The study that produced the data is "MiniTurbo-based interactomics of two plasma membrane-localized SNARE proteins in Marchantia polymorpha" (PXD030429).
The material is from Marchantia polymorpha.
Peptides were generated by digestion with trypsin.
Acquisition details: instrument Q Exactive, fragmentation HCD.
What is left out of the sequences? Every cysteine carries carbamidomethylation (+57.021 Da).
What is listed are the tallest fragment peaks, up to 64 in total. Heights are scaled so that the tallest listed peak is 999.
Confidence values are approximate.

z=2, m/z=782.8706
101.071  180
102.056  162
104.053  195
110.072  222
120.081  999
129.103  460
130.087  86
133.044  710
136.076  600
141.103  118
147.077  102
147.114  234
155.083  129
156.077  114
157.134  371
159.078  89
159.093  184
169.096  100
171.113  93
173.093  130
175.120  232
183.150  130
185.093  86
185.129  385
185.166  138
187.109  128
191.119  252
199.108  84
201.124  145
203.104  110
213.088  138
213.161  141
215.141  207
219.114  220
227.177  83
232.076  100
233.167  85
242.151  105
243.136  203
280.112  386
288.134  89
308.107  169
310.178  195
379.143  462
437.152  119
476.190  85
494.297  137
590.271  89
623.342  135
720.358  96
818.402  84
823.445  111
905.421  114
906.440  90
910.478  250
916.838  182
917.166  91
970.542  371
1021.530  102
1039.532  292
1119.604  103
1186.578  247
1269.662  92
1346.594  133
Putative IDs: {"FACFESTVEALYK": "99%"}
Mods: only the fixed ones; Molecular formula: C72H105N15O22S; Monoisotopic mass: 1563.7279 Da; Precursor error: -0.8 ppm; Intensity explained: 46%; Bond coverage: 9 of 12; Protein: Uncharacterized protein (AXG93_4831s1300, A0A176W8F7); Protein's organism: Marchantia polymorpha; Order not fixed by the main ion series: F1-A2, T7-V8, A10-L11
Fragment ions:
101.071  180 ?
102.056  162 imm(E)
104.053  195 ?
110.072  222 ?
120.081  999 imm(F)
129.103  460 y1-H2O
130.087  86 y1-NH3
133.044  710 imm(C(cam))
136.076  600 imm(Y)
141.103  118 ?
147.077  102 ?
147.114  234 y1
155.083  129 ?
156.077  114 ?
157.134  371 ?
159.078  89 ?
159.093  184 ?
169.096  100 ?
171.113  93 ?
173.093  130 ?
175.120  232 ?
183.150  130 ?
185.093  86 ?
185.129  385 ?
185.166  138 ?
187.109  128 ?
191.119  252 a2
199.108  84 ?
201.124  145 ?
203.104  110 ?
213.088  138 ?
213.161  141 ?
215.141  207 ?
219.114  220 b2
227.177  83 ?
232.076  100 ?
233.167  85 ?
242.151  105 ?
243.136  203 ?
280.112  386 ?
288.134  89 ?
308.107  169 ?
310.178  195 y2
379.143  462 b3
437.152  119 int CFE
476.190  85 ?
494.297  137 y4
590.271  89 ?
623.342  135 y5
720.358  96 ?
818.402  84 ?
823.445  111 y7
905.421  114 ?
906.440  90 ?
910.478  250 y8
916.838  182 ?
917.166  91 ?
970.542  371 ?
1021.530  102 y9-H2O
1039.532  292 y9
1119.604  103 ?
1186.578  247 y10
1269.662  92 ?
1346.594  133 ?